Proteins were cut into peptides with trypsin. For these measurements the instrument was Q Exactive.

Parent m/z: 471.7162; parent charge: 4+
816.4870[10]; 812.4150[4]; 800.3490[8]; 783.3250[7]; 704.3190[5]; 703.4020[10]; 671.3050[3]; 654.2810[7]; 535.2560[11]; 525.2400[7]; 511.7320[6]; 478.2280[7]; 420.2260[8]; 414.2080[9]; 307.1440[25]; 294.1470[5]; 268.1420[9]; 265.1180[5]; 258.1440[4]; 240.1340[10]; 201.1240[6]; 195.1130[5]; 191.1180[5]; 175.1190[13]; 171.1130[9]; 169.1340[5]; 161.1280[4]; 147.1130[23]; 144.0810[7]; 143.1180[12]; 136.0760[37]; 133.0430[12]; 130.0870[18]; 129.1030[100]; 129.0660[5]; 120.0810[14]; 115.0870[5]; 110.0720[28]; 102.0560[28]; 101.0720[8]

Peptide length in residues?
The peptide is 14 residues long.

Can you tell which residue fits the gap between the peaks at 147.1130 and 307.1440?
Observed 160.0310, residue mass 160.0306, matched to cysteine (C) with carbamidomethylation.

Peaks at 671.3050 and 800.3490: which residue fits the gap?
Taking the difference yields 129.0440, in agreement with glutamate (E), residue mass 129.0426.

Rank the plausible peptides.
{"QREQEEKEYEDLC[Carbamidomethyl]K": 0.99}

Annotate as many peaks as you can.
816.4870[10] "n/a"; 812.4150[4] "n/a"; 800.3490[8] "b6"; 783.3250[7] "b6-NH3"; 704.3190[5] "n/a"; 703.4020[10] "n/a"; 671.3050[3] "b5"; 654.2810[7] "b5-NH3"; 535.2560[11] "y4"; 525.2400[7] "b4-NH3"; 511.7320[6] "n/a"; 478.2280[7] "n/a"; 420.2260[8] "y3"; 414.2080[9] "b3"; 307.1440[25] "y2"; 294.1470[5] "n/a"; 268.1420[9] "b2-NH3"; 265.1180[5] "n/a"; 258.1440[4] "n/a"; 240.1340[10] "n/a"; 201.1240[6] "n/a"; 195.1130[5] "n/a"; 191.1180[5] "n/a"; 175.1190[13] "n/a"; 171.1130[9] "n/a"; 169.1340[5] "n/a"; 161.1280[4] "n/a"; 147.1130[23] "y1"; 144.0810[7] "n/a"; 143.1180[12] "n/a"; 136.0760[37] "imm Y"; 133.0430[12] "imm C(cam)"; 130.0870[18] "y1-NH3"; 129.1030[100] "y1-H2O"; 129.0660[5] "n/a"; 120.0810[14] "n/a"; 115.0870[5] "n/a"; 110.0720[28] "n/a"; 102.0560[28] "imm E"; 101.0720[8] "a1"

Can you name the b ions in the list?
b3, b5 and b6.

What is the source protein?
Heat shock protein 80 (hsp80, Q1K7L5), residues 535 to 548.